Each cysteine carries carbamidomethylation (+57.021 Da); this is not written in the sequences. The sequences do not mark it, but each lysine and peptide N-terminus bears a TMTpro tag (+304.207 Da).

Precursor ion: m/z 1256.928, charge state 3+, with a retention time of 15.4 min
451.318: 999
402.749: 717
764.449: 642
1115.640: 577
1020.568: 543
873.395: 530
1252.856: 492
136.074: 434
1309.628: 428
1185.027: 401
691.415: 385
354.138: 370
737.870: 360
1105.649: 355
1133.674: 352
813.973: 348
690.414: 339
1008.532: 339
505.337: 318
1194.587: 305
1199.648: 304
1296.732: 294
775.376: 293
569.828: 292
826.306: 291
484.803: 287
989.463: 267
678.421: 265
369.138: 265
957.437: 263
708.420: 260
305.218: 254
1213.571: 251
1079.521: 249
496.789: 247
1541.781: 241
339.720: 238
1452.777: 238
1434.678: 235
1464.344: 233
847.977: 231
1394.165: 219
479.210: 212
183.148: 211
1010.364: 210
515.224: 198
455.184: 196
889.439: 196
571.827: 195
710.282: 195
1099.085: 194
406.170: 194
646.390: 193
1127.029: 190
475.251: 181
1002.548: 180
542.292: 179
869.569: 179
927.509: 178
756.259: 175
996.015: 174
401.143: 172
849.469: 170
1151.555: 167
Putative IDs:
1) LSWIDTLYSNFSYGTDEYDGEGNEEQK (prob. 90%)
PTMs: only the fixed ones
Elemental formula: C155[13C]14H244N34[15N]4O59
Calculated mass: 3767.7612 Da
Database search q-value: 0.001
Observed mass: 3767.762 Da
Stretches of unproven order: L1-S2, I4-T6, S9-Y18, G20-E21, G22-E24, E25-Q26
Annotated peaks: 136.07 is Y immonium | 305.22 is cleaved tag | 451.32 is y1 | 505.34 is b2 | 690.41 is y3-H2O | 691.42 is b3 | 708.42 is y3 | 1002.55 is b6-H2O | 1008.53 is y6 | 1020.57 is b6 | 1115.64 is b7-H2O | 1133.67 is b7 | 1185.03 is y18-NH3^2 | 1194.59 is y8 | 1296.73 is b8 | 1309.63 is y9

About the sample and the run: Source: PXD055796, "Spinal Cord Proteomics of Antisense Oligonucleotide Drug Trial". The sample analysed here came from Homo sapiens. Recorded for this sample: run type: fraction series; material: spinal cord tissue; extract: high-pH reversed-phase peptide fraction; fraction: 87. Digestion enzyme: trypsin. Peptides were fragmented with HCD and the spectra were recorded on Orbitrap Astral.